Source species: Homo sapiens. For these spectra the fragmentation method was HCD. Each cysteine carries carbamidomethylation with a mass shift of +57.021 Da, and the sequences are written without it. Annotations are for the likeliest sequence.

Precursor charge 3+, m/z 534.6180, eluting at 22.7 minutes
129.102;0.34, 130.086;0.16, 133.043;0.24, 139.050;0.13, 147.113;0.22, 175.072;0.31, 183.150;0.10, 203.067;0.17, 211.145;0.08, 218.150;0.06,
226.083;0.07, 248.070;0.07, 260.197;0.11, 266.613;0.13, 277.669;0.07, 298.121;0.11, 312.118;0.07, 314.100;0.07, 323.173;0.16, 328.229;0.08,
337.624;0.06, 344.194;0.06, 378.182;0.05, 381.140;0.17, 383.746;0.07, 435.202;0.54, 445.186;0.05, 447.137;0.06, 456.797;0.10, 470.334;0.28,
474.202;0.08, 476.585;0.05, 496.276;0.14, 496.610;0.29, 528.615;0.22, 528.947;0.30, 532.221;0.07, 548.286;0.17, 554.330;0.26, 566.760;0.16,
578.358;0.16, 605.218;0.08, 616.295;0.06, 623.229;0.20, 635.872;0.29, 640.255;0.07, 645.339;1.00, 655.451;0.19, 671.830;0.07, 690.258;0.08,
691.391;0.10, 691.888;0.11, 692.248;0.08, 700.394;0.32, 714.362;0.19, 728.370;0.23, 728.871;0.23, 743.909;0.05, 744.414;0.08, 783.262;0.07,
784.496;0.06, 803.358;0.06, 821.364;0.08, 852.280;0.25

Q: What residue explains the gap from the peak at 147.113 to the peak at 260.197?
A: They sit 113.084 apart, and that matches leucine or isoleucine (L/I) (residue mass 113.084).

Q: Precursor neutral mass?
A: Take the m/z, subtract 1.00728, multiply what remains by 3, and you get 1600.832 Da.

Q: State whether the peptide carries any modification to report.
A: No, nothing to report.

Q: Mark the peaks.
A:
- y1, 147.113
- y2, 260.197
- y4, 470.334
- y6, 655.451
- y6^2, 328.229
- y7, 784.496
- y8^2, 456.797
- y10^2, 578.358
- y11^2, 635.872
- y12^2, 700.394
- y13^2, 743.909
- y13^3, 496.276
- b2, 203.067
- b4, 447.137
- b6, 690.258
- b8^2, 474.202
- b10^2, 566.760
- b12^2, 671.830
- b13^2, 728.370
- y1-18, 129.102
- y1-17, 130.086
- y7-18^2, 383.746
- y12-18^2, 691.391
- b3-18, 314.100
- a2, 175.072
- precursor-18^3, 528.615
- precursor-17^3, 528.947
- internal PL-28, 183.150
- internal PL, 211.145
- y12-18^2 M+1, 691.888
- b13^2 M+1, 728.871
- y13^2 M+1, 744.414

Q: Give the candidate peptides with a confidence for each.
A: DSEDKDKEGKPLLK
Confidence in the match: very high
Not ruled out: none close